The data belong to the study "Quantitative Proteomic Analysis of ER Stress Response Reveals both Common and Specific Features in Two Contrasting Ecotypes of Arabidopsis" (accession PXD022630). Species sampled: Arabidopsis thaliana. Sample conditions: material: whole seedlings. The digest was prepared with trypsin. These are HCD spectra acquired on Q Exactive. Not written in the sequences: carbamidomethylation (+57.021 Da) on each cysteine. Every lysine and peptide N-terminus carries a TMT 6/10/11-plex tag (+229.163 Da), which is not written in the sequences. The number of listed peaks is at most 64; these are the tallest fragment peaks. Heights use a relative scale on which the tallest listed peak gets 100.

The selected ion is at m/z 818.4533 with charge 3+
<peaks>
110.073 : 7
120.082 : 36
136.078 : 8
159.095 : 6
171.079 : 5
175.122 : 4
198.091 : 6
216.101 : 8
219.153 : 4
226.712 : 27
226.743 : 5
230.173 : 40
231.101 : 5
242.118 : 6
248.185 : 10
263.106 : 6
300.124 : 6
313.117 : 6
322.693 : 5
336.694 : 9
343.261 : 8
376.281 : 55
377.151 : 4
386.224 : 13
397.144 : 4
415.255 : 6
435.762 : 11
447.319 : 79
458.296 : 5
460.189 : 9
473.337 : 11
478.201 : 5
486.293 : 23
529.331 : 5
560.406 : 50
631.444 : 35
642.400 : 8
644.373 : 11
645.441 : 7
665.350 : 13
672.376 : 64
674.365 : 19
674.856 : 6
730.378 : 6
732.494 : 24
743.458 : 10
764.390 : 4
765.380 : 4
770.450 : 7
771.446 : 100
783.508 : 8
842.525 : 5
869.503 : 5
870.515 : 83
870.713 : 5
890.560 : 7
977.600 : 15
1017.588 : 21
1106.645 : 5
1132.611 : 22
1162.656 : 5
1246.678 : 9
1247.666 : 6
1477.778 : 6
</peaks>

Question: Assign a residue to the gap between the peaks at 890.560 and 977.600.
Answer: Measured gap 87.040 versus residue mass 87.032: a match to serine (S).

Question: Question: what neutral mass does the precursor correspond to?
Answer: 2452.338 Da [(m/z − 1.00728) × 3].

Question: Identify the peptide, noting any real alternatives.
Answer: GQAWVVFDNTESASTAIAK (firm)

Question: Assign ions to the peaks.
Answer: 376.28 = y1, 447.32 = y2, 560.41 = y3, 631.44 = y4, 732.49 = y5, 890.56 = y7, 977.60 = y8, 1106.65 = y9, 415.26 = b2, 486.29 = b3, 672.38 = b4, 771.45 = b5, 870.52 = b6, 1017.59 = b7, 1132.61 = b8, 458.30 = a3, 644.37 = a4, 743.46 = a5, 842.53 = a6, 198.09 = int NT-H2O, 216.10 = int NT, 231.10 = int TE, 263.11 = int FD, 377.15 = int FDN, 478.20 = int FDNT, 120.08 = Imm-F, 159.10 = Imm-W, 230.17 = cleaved tag

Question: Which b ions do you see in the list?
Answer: b2, b3, b4, b5, b6, b7 and b8.

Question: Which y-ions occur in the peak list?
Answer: y1, y2, y3, y4, y5, y7, y8 and y9.